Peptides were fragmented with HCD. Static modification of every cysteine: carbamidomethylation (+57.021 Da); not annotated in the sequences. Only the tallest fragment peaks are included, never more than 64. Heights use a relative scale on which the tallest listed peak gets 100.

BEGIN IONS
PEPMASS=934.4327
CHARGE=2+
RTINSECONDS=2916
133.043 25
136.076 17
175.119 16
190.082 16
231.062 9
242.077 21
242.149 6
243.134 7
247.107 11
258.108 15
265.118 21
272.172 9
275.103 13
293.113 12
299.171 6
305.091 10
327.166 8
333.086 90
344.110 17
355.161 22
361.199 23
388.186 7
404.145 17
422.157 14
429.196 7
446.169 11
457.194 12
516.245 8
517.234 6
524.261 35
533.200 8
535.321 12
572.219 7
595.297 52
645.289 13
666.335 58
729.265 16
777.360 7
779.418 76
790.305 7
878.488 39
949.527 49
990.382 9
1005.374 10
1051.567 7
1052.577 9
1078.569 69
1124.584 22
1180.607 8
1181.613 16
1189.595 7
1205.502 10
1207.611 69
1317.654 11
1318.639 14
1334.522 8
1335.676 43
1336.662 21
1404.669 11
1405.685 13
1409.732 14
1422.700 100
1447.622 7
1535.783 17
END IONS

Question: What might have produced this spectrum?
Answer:
#1 DGCLSQEEAVLAAYWR, 99%

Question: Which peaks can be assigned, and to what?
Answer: 133.043 C(cam) immonium | 136.076 Y immonium | 175.119 y(1) | 258.108 int(QE) | 305.091 a(3) | 333.086 b(3) | 361.199 y(2) | 429.196 int(EEAV) | 446.169 b(4) | 524.261 y(3) | 533.200 b(5) | 595.297 y(4) | 666.335 y(5) | 779.418 y(6) | 790.305 b(7) | 878.488 y(7) | 949.527 y(8) | 990.382 b(9) | 1078.569 y(9) | 1189.595 y(10)-H2O | 1207.611 y(10) | 1317.654 y(11)-H2O | 1318.639 y(11)-NH3 | 1335.676 y(11) | 1405.685 y(12)-NH3 | 1422.700 y(12) | 1535.783 y(13)